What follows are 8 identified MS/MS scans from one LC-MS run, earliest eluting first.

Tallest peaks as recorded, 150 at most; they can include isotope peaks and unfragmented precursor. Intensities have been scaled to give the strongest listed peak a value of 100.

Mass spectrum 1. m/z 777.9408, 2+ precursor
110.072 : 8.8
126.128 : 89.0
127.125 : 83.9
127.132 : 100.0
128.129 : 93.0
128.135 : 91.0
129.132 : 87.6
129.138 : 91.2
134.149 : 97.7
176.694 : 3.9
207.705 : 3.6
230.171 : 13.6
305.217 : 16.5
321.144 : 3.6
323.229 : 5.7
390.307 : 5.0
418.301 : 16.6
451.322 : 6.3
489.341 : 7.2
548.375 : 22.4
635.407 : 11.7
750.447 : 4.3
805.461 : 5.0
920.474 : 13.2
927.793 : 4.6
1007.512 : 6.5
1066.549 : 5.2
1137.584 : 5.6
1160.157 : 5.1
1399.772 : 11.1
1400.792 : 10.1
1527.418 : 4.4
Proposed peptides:
1) (tmtpro)-LAGSGDDSPK(tmtpro) (confidence 99%)
Mods: a TMTpro tag on the N-terminus and a TMTpro tag on K10
Monoisotopic mass: 1553.8546 Da
Cleavages seen: 6 of 9
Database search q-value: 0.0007
Interpreted peaks: 126.128 [reporter]; 127.125 [reporter]; 127.132 [reporter]; 128.129 [reporter]; 128.135 [reporter]; 129.132 [reporter]; 129.138 [reporter]; 134.149 [reporter]; 305.217 [cleaved tag]; 390.307 [a1]; 418.301 [b1]; 451.322 [y1]; 489.341 [b2]; 548.375 [y2]; 635.407 [y3]; 750.447 [y4]; 805.461 [b6]; 920.474 [b7]; 1007.512 [b8]; 1066.549 [y8]; 1137.584 [y9]

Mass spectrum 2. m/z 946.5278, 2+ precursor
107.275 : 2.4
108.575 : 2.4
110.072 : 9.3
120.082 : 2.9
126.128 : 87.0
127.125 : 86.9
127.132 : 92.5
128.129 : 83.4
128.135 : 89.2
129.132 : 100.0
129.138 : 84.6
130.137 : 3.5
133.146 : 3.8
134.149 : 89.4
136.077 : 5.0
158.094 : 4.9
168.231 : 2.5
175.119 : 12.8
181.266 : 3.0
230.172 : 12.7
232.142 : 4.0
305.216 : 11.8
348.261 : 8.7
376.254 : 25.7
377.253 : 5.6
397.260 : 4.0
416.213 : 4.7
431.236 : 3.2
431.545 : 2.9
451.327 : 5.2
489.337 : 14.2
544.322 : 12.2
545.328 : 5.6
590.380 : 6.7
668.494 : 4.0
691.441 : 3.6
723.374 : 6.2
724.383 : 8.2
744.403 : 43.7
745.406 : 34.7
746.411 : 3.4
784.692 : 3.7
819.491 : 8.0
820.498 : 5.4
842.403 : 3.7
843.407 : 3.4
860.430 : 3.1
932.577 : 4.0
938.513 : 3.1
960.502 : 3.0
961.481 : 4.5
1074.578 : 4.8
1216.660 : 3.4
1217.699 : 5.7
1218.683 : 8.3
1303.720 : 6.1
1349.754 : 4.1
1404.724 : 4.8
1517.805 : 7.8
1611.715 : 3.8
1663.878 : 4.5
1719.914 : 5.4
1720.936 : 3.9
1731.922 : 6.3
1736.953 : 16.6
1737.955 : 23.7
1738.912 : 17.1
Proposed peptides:
1) (tmtpro)-ALTTQLTDAELAQGR (confidence 99%)
Mods: a TMTpro tag on the N-terminus
Monoisotopic mass: 1891.0335 Da
Cleavages seen: 11 of 14
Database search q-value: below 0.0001
Interpreted peaks: 126.128 [reporter]; 127.125 [reporter]; 127.132 [reporter]; 128.129 [reporter]; 128.135 [reporter]; 129.132 [reporter]; 129.138 [reporter]; 130.137 [reporter]; 133.146 [reporter]; 134.149 [reporter]; 158.094 [y1-NH3]; 175.119 [y1]; 232.142 [y2]; 305.216 [cleaved tag]; 348.261 [a1]; 376.254 [b1]; 431.236 [y4]; 489.337 [b2]; 544.322 [y5]; 545.328 [y5 isotope]; 590.380 [b3]; 691.441 [b4]; 744.403 [y7]; 745.406 [y7 isotope]; 746.411 [y7 2nd isotope]; 819.491 [b5]; 820.498 [b5 isotope]; 842.403 [y8-NH3]; 843.407 [y8-NH3 isotope]; 932.577 [b6]

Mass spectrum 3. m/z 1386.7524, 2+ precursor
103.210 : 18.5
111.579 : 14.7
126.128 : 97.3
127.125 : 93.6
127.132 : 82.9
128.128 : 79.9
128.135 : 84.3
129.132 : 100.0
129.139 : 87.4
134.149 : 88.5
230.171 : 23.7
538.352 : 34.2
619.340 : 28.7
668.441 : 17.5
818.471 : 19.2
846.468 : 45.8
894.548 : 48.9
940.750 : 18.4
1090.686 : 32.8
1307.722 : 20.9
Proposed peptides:
1) (tmtpro)-AQDAGVYQC(cam)LASNPVGTVVSK(tmtpro) (confidence 90%)
Mods: a TMTpro tag on the N-terminus, carbamidomethylation on C9 and a TMTpro tag on K21
Monoisotopic mass: 2771.4773 Da
Cleavages seen: 6 of 20
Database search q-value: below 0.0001
Interpreted peaks: 126.128 [reporter]; 127.125 [reporter]; 127.132 [reporter]; 128.128 [reporter]; 128.135 [reporter]; 129.132 [reporter]; 129.139 [reporter]; 134.149 [reporter]; 538.352 [y2]; 619.340 [b3]; 818.471 [y13^2+]; 846.468 [b6]; 894.548 [y6]; 1090.686 [y8]

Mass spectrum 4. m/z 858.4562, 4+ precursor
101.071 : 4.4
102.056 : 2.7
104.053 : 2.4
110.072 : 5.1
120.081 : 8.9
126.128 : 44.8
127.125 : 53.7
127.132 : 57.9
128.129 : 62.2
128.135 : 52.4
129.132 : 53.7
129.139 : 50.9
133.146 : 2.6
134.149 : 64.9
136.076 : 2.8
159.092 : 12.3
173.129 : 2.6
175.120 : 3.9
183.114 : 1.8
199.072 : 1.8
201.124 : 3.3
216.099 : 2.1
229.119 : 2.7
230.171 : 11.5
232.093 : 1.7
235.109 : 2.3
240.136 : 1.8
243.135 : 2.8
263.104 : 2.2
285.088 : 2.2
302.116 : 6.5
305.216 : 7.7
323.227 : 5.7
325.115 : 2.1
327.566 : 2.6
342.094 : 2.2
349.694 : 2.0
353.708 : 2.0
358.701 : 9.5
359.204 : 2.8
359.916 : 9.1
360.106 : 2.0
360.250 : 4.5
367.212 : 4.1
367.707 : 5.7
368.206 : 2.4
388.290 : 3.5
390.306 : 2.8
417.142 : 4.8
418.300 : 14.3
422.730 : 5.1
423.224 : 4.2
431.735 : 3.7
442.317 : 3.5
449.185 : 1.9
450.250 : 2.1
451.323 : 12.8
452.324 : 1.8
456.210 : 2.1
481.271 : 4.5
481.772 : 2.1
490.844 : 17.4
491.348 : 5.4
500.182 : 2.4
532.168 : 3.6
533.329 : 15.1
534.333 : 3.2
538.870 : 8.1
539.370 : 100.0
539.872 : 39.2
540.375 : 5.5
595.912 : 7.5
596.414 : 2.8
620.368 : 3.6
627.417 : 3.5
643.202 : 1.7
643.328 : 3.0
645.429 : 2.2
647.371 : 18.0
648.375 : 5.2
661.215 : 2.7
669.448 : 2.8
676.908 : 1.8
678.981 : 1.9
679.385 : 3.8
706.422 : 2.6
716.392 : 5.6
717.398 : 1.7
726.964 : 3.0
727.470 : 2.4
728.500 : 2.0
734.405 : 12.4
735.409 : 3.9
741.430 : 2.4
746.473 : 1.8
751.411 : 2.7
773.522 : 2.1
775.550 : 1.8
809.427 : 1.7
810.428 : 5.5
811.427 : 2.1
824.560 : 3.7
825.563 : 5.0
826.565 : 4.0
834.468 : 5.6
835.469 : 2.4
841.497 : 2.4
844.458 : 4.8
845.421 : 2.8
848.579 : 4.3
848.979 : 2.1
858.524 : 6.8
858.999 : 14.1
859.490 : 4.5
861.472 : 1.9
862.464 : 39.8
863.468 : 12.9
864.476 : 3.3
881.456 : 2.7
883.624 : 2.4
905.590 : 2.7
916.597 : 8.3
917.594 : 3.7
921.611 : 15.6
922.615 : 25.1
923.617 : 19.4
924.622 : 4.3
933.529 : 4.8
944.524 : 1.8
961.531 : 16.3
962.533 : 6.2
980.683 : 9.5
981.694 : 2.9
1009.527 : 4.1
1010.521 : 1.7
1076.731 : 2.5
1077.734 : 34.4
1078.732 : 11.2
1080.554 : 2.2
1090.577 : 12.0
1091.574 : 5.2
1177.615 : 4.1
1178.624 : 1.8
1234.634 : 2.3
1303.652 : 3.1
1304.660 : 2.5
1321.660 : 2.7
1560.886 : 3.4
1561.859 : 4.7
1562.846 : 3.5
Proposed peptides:
1) (tmtpro)-DLNSQADSLM(ox)TSSAFDTSQVK(tmtpro)EK(tmtpro) (confidence 90%)
Mods: a TMTpro tag on the N-terminus, oxidation on M10, a TMTpro tag on K21 and a TMTpro tag on K23
Monoisotopic mass: 3429.7755 Da
Cleavages seen: 6 of 22
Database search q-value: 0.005
Interpreted peaks: 101.071 [imm. Q]; 102.056 [imm. E]; 104.053 [imm. M]; 120.081 [imm. F]; 126.128 [reporter]; 127.125 [reporter]; 127.132 [reporter]; 128.129 [reporter]; 128.135 [reporter]; 129.132 [reporter]; 129.139 [reporter]; 133.146 [reporter]; 134.149 [reporter]; 305.216 [cleaved tag]; 451.323 [y1]; 452.324 [y1 isotope]; 533.329 [b2]; 534.333 [b2 isotope]; 647.371 [b3]; 648.375 [b3 isotope]; 679.385 [y13^3+]; 716.392 [b4-H2O]; 717.398 [b4-H2O isotope]; 734.405 [b4]; 735.409 [b4 isotope]; 834.468 [a5]; 835.469 [a5 isotope]; 844.458 [b5-H2O]; 862.464 [b5]; 863.468 [b5 isotope]; 864.476 [b5 2nd isotope]

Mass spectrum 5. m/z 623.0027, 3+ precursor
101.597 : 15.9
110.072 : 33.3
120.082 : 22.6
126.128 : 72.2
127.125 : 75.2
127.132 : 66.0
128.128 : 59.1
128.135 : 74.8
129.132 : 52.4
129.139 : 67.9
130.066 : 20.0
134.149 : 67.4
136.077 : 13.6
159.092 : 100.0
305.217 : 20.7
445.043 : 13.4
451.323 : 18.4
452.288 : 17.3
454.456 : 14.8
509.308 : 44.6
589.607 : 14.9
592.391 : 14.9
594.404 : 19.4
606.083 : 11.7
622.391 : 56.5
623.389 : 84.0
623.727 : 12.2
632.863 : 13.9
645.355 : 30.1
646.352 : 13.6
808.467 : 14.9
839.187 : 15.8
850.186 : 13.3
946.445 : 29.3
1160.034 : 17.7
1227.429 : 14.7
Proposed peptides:
1) (tmtpro)-FGLWLDADLYHGR (confidence 90%)
Mods: a TMTpro tag on the N-terminus
Monoisotopic mass: 1865.9749 Da
Cleavages seen: 5 of 12
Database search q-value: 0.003
Interpreted peaks: 110.072 [imm. H]; 120.082 [imm. F]; 126.128 [reporter]; 127.125 [reporter]; 127.132 [reporter]; 128.128 [reporter]; 128.135 [reporter]; 129.132 [reporter]; 129.139 [reporter]; 134.149 [reporter]; 136.077 [imm. Y]; 159.092 [imm. W]; 305.217 [cleaved tag]; 452.288 [b1]; 509.308 [b2]; 594.404 [a3]; 645.355 [y5]; 808.467 [b4]; 946.445 [y8]

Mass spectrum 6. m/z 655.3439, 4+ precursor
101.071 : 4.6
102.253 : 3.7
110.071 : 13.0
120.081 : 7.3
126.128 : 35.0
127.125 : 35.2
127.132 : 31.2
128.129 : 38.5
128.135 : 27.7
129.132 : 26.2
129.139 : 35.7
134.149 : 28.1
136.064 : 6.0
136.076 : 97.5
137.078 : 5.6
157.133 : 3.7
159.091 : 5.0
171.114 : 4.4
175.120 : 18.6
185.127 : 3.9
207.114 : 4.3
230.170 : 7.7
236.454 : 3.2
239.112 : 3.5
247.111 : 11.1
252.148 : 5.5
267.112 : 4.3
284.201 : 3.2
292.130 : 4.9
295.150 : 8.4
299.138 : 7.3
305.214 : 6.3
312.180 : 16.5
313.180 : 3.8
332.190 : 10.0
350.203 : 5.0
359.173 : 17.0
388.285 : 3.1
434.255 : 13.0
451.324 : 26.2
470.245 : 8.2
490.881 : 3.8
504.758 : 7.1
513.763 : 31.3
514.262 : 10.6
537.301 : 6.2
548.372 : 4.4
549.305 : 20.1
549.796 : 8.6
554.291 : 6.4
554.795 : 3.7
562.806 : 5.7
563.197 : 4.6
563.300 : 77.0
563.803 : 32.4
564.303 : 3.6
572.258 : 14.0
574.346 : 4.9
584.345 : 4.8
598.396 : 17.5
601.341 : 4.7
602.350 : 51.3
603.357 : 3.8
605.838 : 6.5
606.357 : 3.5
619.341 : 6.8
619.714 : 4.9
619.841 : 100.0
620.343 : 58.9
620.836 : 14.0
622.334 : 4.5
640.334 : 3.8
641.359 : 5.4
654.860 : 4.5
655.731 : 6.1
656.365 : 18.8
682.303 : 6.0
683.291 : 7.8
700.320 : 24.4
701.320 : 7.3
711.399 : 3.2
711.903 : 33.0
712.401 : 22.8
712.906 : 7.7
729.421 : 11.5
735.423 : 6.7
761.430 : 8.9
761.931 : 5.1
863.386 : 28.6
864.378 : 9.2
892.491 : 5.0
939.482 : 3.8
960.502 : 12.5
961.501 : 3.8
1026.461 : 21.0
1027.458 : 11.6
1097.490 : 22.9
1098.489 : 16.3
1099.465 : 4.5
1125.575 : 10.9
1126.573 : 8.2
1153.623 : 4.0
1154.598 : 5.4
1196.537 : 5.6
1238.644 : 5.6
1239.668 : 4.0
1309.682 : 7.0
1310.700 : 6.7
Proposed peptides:
1) (tmtpro)-RSDFESVLALVAYYQMEHR (confidence 99%)
Mods: a TMTpro tag on the N-terminus
Monoisotopic mass: 2617.3283 Da
Cleavages seen: 14 of 18
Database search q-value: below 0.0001
Interpreted peaks: 101.071 [imm. Q]; 110.071 [imm. H]; 120.081 [imm. F]; 126.128 [reporter]; 127.125 [reporter]; 127.132 [reporter]; 128.129 [reporter]; 128.135 [reporter]; 129.132 [reporter]; 129.139 [reporter]; 134.149 [reporter]; 136.076 [imm. Y]; 137.078 [imm. Y isotope]; 157.133 [int(LA-CO)]; 171.114 [int(VA)]; 175.120 [y1]; 185.127 [int(LA)]; 292.130 [int(YQ)]; 295.150 [y2-NH3]; 305.214 [cleaved tag]; 312.180 [y2]; 313.180 [y2 isotope]; 332.190 [b3^2+]; 470.245 [b5^2+]; 504.758 [b6-H2O^2+]; 513.763 [b6^2+]; 514.262 [b6^2+ isotope]; 554.291 [b7-H2O^2+]; 554.795 [b7-H2O^2+ isotope]; 563.300 [b7^2+]; 563.803 [b7^2+ isotope]; 564.303 [b7^2+ 2nd isotope]; 572.258 [y4]; 619.841 [b8^2+]; 620.343 [b8^2+ isotope]; 682.303 [y5-H2O]; 683.291 [y5-NH3]; 700.320 [y5]; 701.320 [y5 isotope]; 711.903 [b10^2+]; 712.401 [b10^2+ isotope]; 712.906 [b10^2+ 2nd isotope]; 761.430 [b11^2+]; 761.931 [b11^2+ isotope]; 863.386 [y6]; 939.482 [b5]; 1026.461 [y7]; 1027.458 [y7 isotope]; 1097.490 [y8]; 1098.489 [y8 isotope]; 1125.575 [b7]; 1126.573 [b7 isotope]; 1196.537 [y9]; 1309.682 [b9]

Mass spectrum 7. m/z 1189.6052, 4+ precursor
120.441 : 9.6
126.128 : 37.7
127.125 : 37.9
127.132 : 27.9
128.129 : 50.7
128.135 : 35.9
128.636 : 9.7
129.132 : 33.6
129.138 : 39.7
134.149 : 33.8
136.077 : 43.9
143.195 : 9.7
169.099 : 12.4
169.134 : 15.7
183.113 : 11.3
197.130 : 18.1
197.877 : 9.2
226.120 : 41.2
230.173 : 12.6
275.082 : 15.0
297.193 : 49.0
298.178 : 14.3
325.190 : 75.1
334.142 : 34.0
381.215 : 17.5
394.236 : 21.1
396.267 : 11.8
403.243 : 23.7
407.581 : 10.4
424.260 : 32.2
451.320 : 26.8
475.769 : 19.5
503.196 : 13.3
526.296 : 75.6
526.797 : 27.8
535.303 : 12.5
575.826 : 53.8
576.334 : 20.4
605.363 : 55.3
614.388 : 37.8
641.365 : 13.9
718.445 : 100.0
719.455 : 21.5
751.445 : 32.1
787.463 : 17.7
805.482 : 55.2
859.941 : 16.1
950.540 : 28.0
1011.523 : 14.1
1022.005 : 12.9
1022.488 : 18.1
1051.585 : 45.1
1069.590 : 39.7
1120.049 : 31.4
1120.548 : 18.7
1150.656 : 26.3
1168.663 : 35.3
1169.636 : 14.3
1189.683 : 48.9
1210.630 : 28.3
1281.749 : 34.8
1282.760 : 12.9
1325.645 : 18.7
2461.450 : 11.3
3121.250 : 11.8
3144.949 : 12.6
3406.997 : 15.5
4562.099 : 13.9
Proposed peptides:
1) (tmtpro)-ATGAISYTVLYNC(cam)LDFPAGVVPVTTVTAEDDAQMEHYK(tmtpro) (confidence 90%)
Mods: a TMTpro tag on the N-terminus, carbamidomethylation on C13 and a TMTpro tag on K38
Monoisotopic mass: 4754.3745 Da
Cleavages seen: 14 of 37
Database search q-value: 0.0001
Interpreted peaks: 126.128 [reporter]; 127.125 [reporter]; 127.132 [reporter]; 128.129 [reporter]; 128.135 [reporter]; 129.132 [reporter]; 129.138 [reporter]; 134.149 [reporter]; 136.077 [imm. Y]; 169.099 [int(PA)]; 169.134 [int(VP-CO)]; 197.130 [int(VP)]; 226.120 [int(PAG)]; 275.082 [int(NC(cam))]; 298.178 [int(PVT)]; 325.190 [int(PAGV)]; 424.260 [int(PAGVV)]; 451.320 [y1]; 503.196 [int(NC(cam)LD)]; 605.363 [b4]; 614.388 [y2]; 718.445 [b5]; 719.455 [b5 isotope]; 751.445 [y3]; 787.463 [b6-H2O]; 805.482 [b6]; 950.540 [b7-H2O]; 1011.523 [y5]; 1022.005 [y15^2+]; 1051.585 [b8-H2O]; 1069.590 [b8]; 1120.049 [y17^2+]; 1120.548 [y17^2+ isotope]; 1150.656 [b9-H2O]; 1168.663 [b9]; 1210.630 [y7]; 1281.749 [b10]; 1282.760 [b10 isotope]; 1325.645 [y8]

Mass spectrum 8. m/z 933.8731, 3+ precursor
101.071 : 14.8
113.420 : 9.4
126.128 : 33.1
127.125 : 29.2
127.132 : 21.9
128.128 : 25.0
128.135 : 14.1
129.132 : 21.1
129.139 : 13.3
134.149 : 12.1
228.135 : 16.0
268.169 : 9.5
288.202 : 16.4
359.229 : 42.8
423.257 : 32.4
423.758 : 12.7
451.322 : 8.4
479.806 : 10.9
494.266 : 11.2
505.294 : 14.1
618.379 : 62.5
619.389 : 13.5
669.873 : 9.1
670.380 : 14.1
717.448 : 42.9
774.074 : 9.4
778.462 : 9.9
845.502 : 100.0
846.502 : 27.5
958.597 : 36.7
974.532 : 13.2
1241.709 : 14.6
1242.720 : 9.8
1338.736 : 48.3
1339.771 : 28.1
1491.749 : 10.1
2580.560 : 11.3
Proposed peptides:
1) (tmtpro)-EALVQLIVQYPPAVEPAFLEIR (confidence 90%)
Mods: a TMTpro tag on the N-terminus
Monoisotopic mass: 2798.5907 Da
Cleavages seen: 9 of 21
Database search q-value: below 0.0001
Interpreted peaks: 101.071 [imm. Q]; 126.128 [reporter]; 127.125 [reporter]; 127.132 [reporter]; 128.128 [reporter]; 128.135 [reporter]; 129.132 [reporter]; 129.139 [reporter]; 134.149 [reporter]; 228.135 [int(VQ)]; 288.202 [y2]; 505.294 [b2]; 618.379 [b3]; 669.873 [y12^2+]; 670.380 [y12^2+ isotope]; 717.448 [b4]; 845.502 [b5]; 846.502 [b5 isotope]; 958.597 [b6]; 974.532 [y8]; 1241.709 [y11]; 1242.720 [y11 isotope]; 1338.736 [y12]

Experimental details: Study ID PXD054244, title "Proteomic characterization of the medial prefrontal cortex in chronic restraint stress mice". Sampled organism(s): Mus musculus. The sample: material: medial prefrontal cortex. The sample was digested using trypsin. The instrument used was Orbitrap Fusion Lumos.